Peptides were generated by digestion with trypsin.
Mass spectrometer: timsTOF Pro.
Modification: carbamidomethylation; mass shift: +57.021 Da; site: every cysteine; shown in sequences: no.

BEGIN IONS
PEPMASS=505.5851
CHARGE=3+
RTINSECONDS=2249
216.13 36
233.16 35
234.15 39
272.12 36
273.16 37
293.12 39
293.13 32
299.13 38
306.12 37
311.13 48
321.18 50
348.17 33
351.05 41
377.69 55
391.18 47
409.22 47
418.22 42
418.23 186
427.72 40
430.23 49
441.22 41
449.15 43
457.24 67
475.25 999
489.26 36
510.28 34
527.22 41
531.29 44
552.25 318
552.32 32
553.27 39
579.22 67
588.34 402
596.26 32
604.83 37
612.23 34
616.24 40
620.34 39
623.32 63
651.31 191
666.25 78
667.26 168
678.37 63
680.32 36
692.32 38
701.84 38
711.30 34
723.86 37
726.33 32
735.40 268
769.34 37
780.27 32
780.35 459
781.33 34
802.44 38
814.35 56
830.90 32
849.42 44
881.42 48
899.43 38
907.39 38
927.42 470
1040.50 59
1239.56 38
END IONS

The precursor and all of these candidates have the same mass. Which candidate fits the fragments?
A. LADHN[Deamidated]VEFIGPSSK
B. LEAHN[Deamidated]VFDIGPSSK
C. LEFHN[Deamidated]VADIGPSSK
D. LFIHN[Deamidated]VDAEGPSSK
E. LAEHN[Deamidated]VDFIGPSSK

The answer is A. Series b and y, matched ions: 11 for A, 7 for B, 7 for C, 5 for D and 9 for E.

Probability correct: 95%
Marked peaks: 234.15 (y2); 321.18 (y3); 418.23 (y4); 475.25 (y5); 588.34 (y6); 735.40 (y7); 552.25 (b5); 651.31 (b6); 780.35 (b7); 927.42 (b8); 1040.50 (b9); 216.13 (y2-H2O); 457.24 (y5-H2O); 692.32 (y13-H2O++); 623.32 (a6); 899.43 (a8)